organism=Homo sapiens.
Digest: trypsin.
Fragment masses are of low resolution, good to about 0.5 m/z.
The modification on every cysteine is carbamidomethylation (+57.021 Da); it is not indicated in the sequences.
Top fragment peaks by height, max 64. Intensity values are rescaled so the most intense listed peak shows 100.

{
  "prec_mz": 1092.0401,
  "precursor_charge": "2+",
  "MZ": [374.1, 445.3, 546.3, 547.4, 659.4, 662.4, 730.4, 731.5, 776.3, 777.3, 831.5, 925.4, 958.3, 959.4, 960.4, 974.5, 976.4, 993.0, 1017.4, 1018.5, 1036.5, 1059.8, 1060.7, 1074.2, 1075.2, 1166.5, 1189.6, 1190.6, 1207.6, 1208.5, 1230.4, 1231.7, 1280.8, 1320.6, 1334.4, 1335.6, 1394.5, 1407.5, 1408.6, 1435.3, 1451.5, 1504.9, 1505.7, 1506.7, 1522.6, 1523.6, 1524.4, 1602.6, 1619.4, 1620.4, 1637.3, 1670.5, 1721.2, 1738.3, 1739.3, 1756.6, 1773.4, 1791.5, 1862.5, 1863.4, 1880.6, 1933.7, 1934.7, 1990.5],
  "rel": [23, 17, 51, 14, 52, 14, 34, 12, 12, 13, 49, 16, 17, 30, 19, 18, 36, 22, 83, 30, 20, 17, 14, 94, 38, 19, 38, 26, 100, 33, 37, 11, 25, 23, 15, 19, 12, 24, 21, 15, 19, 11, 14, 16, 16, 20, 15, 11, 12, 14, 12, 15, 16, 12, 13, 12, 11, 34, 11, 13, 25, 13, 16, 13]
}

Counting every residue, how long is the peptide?
The peptide is 21 residues long.

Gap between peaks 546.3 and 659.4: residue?
It works out to 113.1, which fits leucine or isoleucine (L/I) (residue mass 113.1).

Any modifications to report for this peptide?
Yes. Modification(s): oxidation to kynurenine on W10.

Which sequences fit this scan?
AQINSFDSLW[Trp->Kynurenin]GETALTAAAGR, probability 0.90

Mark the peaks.
1207.6 y12; 1017.4 y11; 659.4 y7; 546.3 y6; 831.5 y9; 976.4 b9; 730.4 y8; 1208.5 y12 isotope; 1018.5 y11 isotope; 959.4 b9-17; 1880.6 b18; 1407.5 y14; 374.1 y4; 1320.6 y13; 1408.6 y14 isotope; 1166.5 b10; 1335.6 b12-17; 445.3 y5; 958.3 b9-18; 1506.7 b14-18; 1522.6 y15; 1334.4 b12-18; 1505.7 y15-17; 547.4 y6 isotope; 1756.6 y17; 776.3 b7; 731.5 y8 isotope

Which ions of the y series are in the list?
y4, y5, y6, y7, y8, y9, y11, y12, y13, y14, y15 and y17.

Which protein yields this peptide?
Protein TANC2 (TANC2, Q9HCD6), residues 1024 to 1044.

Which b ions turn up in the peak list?
b7, b9, b10 and b18.

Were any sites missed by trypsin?
No missed cleavages.